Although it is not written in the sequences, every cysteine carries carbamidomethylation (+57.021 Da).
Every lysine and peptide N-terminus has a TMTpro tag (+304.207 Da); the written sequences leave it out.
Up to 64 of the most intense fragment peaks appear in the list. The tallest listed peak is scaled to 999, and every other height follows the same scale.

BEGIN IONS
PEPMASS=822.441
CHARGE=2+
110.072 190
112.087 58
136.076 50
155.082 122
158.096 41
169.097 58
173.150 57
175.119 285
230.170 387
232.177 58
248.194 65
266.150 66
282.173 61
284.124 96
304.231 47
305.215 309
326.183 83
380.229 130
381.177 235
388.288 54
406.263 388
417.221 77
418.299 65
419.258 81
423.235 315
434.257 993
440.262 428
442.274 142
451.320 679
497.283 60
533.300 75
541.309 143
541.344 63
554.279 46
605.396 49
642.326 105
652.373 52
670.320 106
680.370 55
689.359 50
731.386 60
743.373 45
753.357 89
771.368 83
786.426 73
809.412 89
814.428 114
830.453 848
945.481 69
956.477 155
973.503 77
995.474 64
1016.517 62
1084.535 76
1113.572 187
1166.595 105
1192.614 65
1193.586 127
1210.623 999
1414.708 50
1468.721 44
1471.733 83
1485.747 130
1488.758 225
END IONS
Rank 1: EPPADVW[Trp->Kynurenin]TPPAR
Reliability: 90%
Calculated mass: 1642.8640 Da
Bonds covered: 9 of 11
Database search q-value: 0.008
Species: Homo sapiens
Peaks accounted for:
- 112.087: imm(R-NH3)
- 169.097: int. PA
- 175.119: y1
- 266.150: int. PPA
- 284.124: int. PAD
- 305.215: tag ion
- 326.183: y3-NH3
- 381.177: int. PPAD
- 406.263: a1
- 423.235: y4-NH3
- 434.257: b1
- 440.262: y4
- 541.309: y5
- 670.320: int. PPADVW[Trp->Kynurenin]
- 731.386: y6
- 814.428: b5
- 830.453: y7
- 945.481: y8
- 1016.517: y9
- 1113.572: y10
- 1192.614: y11-H2O
- 1193.586: y11-NH3
- 1210.623: y11

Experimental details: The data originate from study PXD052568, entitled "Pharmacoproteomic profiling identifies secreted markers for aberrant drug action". The sample originates from Homo sapiens. The study profiled the effects of 46 drugs and 8 tool compounds with different levels of liver-injury concern on the secretome of HepaRG hepatocyte-like cells, using TMT-based proteomics. Intracellular thermal proteome profiling was used to link dysregulated mechanisms to extracellular markers. The sample: strain: HepaRG. Protein digestion was performed with trypsin.